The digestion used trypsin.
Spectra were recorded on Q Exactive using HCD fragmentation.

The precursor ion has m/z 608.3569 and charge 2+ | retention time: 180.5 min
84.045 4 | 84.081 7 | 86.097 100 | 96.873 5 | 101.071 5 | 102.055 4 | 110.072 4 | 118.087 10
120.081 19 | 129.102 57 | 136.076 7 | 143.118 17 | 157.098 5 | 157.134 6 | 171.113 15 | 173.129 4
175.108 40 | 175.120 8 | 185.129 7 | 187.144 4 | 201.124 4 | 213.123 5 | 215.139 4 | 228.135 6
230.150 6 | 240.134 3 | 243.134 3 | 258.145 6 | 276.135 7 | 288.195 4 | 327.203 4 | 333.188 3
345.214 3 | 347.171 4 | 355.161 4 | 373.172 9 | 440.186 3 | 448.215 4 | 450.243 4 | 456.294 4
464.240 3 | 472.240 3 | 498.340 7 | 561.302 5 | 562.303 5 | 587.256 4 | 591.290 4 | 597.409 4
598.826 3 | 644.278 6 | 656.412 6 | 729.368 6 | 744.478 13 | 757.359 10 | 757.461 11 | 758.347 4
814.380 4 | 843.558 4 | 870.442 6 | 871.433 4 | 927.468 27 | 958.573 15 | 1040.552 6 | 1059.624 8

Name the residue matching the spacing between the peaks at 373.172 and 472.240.
A difference of 99.068 is observed; it matches valine (V), residue mass 99.068.

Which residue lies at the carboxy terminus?
Arginine (R)

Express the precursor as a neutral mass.
1214.699 Da, found by subtracting 1.00728 from the m/z and multiplying the difference by 2.

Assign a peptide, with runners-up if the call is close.
[Carbamidomethyl]-VTDVFVPLIR
Confidence in the match: good

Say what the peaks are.
86.097,immonium L/I
120.081,immonium F
129.102,a1
157.098,b1
175.120,y1
230.150,a2
240.134,b2-H2O
258.145,b2
355.161,b3-H2O
373.172,b3
472.240,b4
498.340,y4
597.409,y5
744.478,y6
958.573,y8
1059.624,y9